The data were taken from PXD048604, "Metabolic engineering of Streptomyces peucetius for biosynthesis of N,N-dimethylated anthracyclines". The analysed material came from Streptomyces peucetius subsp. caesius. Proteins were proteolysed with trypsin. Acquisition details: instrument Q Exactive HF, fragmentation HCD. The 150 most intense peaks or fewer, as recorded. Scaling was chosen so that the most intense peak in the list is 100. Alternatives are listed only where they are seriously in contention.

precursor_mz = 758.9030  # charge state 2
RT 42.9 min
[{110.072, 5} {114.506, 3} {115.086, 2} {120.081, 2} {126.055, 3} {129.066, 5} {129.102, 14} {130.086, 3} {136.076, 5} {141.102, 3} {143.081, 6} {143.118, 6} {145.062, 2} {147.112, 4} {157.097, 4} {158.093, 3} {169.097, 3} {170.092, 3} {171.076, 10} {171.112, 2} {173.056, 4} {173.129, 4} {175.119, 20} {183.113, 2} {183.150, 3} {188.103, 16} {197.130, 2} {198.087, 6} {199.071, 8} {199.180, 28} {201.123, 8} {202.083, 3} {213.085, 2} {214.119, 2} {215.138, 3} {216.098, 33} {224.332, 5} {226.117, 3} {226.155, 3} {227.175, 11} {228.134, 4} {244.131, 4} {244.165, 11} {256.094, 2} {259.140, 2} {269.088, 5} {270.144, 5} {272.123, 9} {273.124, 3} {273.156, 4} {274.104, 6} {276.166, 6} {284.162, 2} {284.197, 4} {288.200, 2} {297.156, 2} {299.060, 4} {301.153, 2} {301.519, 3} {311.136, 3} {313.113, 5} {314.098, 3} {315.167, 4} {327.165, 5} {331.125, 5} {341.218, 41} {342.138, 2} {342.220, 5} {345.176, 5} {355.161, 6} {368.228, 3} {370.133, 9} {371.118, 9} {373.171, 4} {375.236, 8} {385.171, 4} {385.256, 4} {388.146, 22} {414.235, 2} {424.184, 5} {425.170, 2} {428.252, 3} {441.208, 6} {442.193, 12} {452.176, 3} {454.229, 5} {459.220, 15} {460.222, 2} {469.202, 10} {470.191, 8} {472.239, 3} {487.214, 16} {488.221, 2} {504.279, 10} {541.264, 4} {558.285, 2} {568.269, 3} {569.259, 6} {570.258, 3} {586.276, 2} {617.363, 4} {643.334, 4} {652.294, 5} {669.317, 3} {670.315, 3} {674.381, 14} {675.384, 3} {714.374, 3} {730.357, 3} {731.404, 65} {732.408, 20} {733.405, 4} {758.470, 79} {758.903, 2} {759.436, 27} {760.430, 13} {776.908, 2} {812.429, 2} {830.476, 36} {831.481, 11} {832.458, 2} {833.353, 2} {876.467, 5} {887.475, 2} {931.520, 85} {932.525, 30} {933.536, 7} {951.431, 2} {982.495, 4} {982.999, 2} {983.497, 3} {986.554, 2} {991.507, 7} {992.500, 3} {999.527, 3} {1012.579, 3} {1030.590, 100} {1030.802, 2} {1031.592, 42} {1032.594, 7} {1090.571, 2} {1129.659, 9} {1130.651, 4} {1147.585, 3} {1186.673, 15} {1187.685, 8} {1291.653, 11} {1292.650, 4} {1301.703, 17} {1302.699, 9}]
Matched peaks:
- 175.119: y1
- 276.166: y2
- 375.236: y3
- 504.279: y4
- 617.363: y5
- 674.381: y6
- 731.404: y7
- 830.476: y8
- 931.520: y9
- 1030.590: y10
- 1129.659: y11
- 1186.673: y12
- 1301.703: y13
- 216.098: b2
- 331.125: b3
- 388.146: b4
- 487.214: b5
- 158.093: y1-NH3
- 259.140: y2-NH3
- 714.374: y7-NH3
- 1012.579: y10-H2O
- 198.087: b2-H2O
- 199.071: b2-NH3
- 313.113: b3-H2O
- 314.098: b3-NH3
- 370.133: b4-H2O
- 371.118: b4-NH3
- 469.202: b5-H2O
- 470.191: b5-NH3
- 568.269: b6-H2O
- 569.259: b6-NH3
- 669.317: b7-H2O
- 188.103: a2
- 459.220: a5
- 758.903: precursor 2+
- 129.102: int GV-CO
- 143.118: int GL-CO
- 145.062: int DG-CO
- 157.097: int GV
- 171.112: int GL
- 173.056: int DG
- 173.129: int VT-CO
- 183.113: int VT-H2O
- 201.123: int VT
- 214.119: int VGG
- 228.134: int GGL
- 256.094: int TDG-H2O
- 272.123: int DGV
- 274.104: int TDG
- 315.167: int TVGG
- 373.171: int TDGV
- 273.124: int DGV iso1
- 460.222: a5 iso1
- 488.221: b5 iso1
- 570.258: b6-NH3 iso1
- 675.384: y6 iso1
- 732.408: y7 iso1
- 733.405: y7 iso2
- 831.481: y8 iso1
- 932.525: y9 iso1
- 933.536: y9 iso2
- 1031.592: y10 iso1
- 1032.594: y10 iso2
- 1187.685: y12 iso1
- 1302.699: y13 iso1
Candidates:
1. NTDGVVTVGGLEVTR (prob. 70%)
2. NTDGVVTVGGIEVTR (prob. 25%)
The sequence fits with Ile and with Leu.
Neutral mass: 1515.791 Da